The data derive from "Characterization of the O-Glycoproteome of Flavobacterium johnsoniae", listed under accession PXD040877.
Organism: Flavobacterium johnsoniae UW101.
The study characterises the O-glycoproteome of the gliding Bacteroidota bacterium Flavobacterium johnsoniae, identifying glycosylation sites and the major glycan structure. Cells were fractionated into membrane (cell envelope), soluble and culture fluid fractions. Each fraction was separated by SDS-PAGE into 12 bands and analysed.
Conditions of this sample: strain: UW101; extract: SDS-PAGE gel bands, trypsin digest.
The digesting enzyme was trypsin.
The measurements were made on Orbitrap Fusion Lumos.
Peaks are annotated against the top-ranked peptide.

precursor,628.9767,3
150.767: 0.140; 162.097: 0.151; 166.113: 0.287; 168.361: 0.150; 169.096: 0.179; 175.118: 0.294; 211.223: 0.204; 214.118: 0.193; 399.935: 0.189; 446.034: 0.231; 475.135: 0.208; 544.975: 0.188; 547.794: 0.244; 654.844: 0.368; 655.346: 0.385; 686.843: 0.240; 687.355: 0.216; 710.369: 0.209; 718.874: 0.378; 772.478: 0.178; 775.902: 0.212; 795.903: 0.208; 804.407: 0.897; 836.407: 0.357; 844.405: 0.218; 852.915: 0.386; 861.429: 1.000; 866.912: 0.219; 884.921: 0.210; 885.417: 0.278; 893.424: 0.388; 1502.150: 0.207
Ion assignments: y1 175.12, y2^2+ 166.11, y8^2+ 547.79, y10^2+ 686.84, y13^2+ 836.41, y14^2+ 893.42, b2 214.12, y10-CH4SO^2+ 654.84, y13-CH4SO^2+ 804.41, y14-CH4SO^2+ 861.43, y14-NH3^2+ 884.92, y10-CH4SO^2+ 13C 655.35, y14-NH3^2+ 13C 885.42
What it could be:
#1 VNGNQFMM[+15.9949]FNIIERR (80%)
#2 VNGNQFM[+15.9949]MFNIIERR (10%)
These differ only in where the modification sits.
Protein: 4Fe-4S ferredoxin, iron-sulfur binding domain protein (Fjoh_2539, A5FGW2); Protein's organism: Flavobacterium johnsoniae; Precursor neutral mass: 1883.908 Da